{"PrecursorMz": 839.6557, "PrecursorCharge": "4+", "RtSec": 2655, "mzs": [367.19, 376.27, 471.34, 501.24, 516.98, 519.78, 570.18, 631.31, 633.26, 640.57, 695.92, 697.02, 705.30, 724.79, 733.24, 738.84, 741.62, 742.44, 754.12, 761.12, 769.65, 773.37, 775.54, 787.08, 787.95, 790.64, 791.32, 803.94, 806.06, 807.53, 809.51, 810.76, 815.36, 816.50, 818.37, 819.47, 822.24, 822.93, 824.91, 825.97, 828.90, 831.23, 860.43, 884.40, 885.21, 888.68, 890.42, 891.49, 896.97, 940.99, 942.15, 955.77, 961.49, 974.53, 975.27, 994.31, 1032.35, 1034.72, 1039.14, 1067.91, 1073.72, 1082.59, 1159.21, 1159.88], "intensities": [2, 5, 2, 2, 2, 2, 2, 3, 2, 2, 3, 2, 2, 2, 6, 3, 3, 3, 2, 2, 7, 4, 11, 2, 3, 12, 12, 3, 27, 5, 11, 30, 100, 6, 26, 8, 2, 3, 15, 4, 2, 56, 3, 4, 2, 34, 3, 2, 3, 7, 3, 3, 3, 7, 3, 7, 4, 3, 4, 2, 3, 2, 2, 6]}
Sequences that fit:
#1 [TMT6plex]-RDS[Phospho]SEGPPGSEGDGGGQSK[TMT6plex]PSSGGGVDK[TMT6plex] (prob. 0.55)
#2 [TMT6plex]-RDSS[Phospho]EGPPGSEGDGGGQSK[TMT6plex]PSSGGGVDK[TMT6plex] (prob. 0.40)
Positional isomers that this scan does not fully resolve.
Source protein: SNF-related serine/threonine-protein kinase (Snrk, Q8VDU5) | Residues: 567-594 | Taxon: Mus musculus
Ions assigned (best match):
m/z 376.27: y1
m/z 1032.35: y9
m/z 888.68: y15++
m/z 974.53: y17++
m/z 1039.14: y18++
m/z 1082.59: y19++
m/z 806.06: y22+++
m/z 824.91: y23+++
m/z 501.24: b2
m/z 884.40: b5
m/z 790.64: b13++
m/z 775.54: b19+++
m/z 570.18: b3-H3PO4
m/z 810.76: b14-H2O++ or b14-NH3++
m/z 815.36: precursor-H3PO4++++
m/z 885.21: b5 isotope

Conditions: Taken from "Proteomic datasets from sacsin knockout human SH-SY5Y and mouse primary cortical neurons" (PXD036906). Source species: Mus musculus. For digestion, trypsin was used. Fragmented by CID. Low-resolution MS/MS; allow 0.5 m/z on fragment masses.